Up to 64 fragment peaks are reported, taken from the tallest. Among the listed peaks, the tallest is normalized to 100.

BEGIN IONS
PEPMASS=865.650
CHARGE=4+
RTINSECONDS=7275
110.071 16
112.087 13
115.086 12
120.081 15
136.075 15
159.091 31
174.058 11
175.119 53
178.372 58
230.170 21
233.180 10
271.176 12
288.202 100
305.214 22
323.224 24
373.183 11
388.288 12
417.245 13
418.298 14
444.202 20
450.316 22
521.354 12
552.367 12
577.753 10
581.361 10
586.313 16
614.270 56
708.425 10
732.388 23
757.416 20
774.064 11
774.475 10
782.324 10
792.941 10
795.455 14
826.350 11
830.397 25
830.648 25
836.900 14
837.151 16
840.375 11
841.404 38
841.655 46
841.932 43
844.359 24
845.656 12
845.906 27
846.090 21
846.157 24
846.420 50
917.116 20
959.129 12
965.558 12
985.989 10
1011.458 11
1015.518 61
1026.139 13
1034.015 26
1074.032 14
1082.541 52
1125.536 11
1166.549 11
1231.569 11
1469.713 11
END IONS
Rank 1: (+42.01)-MNRTS(+79.97)PDSERPPASEPVWERPWSVEEIR
Posterior probability: 50%
Other contenders: (+42.01)-MNRTSPDS(+79.97)ERPPASEPVWERPWSVEEIR 35%; (+42.01)-MNRT(+79.97)SPDSERPPASEPVWERPWSVEEIR 10%
The fragments leave the site open.
Source protein: WASH complex subunit 2 (Washc2, Q6PGL7)
Position in protein: 1-28
Peak identities under the best match:
y1: 175.119
y2: 288.202
y3: 417.245
y6: 732.388
y8: 1015.518
y9^2: 586.313
y13^2: 841.932
y17^2: 1034.015
y18^2: 1082.541
y19^3: 774.064
y21^3: 846.090
b1: 174.058
b3: 444.202
y2-NH3: 271.176
y11-NH3: 1469.713
y18-NH3^2: 1074.032
b5-H3PO4: 614.270
b7-H3PO4: 826.350
b15-H3PO4^2: 840.375
int. SER: 373.183
immonium R-NH3: 112.087
immonium W: 159.091
y21^3 13C: 846.420

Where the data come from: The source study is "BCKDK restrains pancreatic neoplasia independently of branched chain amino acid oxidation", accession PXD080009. Species of origin: Mus musculus. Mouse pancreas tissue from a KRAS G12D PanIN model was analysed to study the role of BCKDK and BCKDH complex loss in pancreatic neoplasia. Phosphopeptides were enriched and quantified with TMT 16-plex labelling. Recorded for this sample: material: pancreas tissue; extract: phosphopeptide enrichment (Fe-NTA). The digestion used trypsin. The mass spectrometer used was Orbitrap Fusion Lumos, with HCD as the fragmentation method.